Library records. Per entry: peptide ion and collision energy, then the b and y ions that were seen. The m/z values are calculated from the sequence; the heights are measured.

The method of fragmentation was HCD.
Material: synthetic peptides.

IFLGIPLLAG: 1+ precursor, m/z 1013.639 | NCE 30
938.607 | 7.0 <b9>;
867.570 | 6.0 <b8>;
754.486 | 29.0 <b7>;
641.402 | 37.0 <b6>;
544.349 | 15.0 <b5>;
470.297 | 100.0 <y5>;
431.265 | 62.0 <b4>;
374.244 | 39.0 <b3>;
261.160 | 29.0 <b2>;
260.160 | 25.0 <y3>

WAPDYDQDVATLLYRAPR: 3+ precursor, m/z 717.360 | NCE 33
1159.695 | 3.0 <y10>;
1060.626 | 2.0 <y9>;
989.589 | 1.0 <y8>;
982.497 | 11.0 <y17^2>;
946.979 | 100.0 <y16^2>;
904.436 | 1.0 <b15^2>;
898.452 | 62.0 <y15^2>;
840.939 | 84.0 <y14^2>;
775.457 | 1.0 <y6>;
759.407 | 41.0 <y13^2>;
701.894 | 56.0 <y12^2>;
662.373 | 1.0 <y5>;
637.864 | 20.0 <y11^2>;
580.351 | 37.0 <y10^2>;
530.817 | 8.0 <y9^2>;
499.310 | 1.0 <y4>;
495.298 | 2.0 <y8^2>;
343.209 | 4.0 <y3>;
272.172 | 3.0 <y2>;
258.124 | 15.0 <b2>;
175.119 | 3.0 <y1>

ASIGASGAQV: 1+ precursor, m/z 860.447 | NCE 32
789.410 | 5.5 <y9>;
743.368 | 20.9 <b9>;
702.378 | 24.2 <y8>;
615.310 | 47.2 <b8>;
589.294 | 30.8 <y7>;
544.273 | 41.7 <b7>;
532.273 | 17.6 <y6>;
487.251 | 23.1 <b6>;
461.235 | 56.1 <y5>;
400.219 | 36.3 <b5>;
374.203 | 8.8 <y4>;
329.182 | 70.3 <b4>;
317.182 | 20.9 <y3>;
272.160 | 4.4 <b3>;
246.145 | 100.0 <y2>;
159.076 | 11.0 <b2>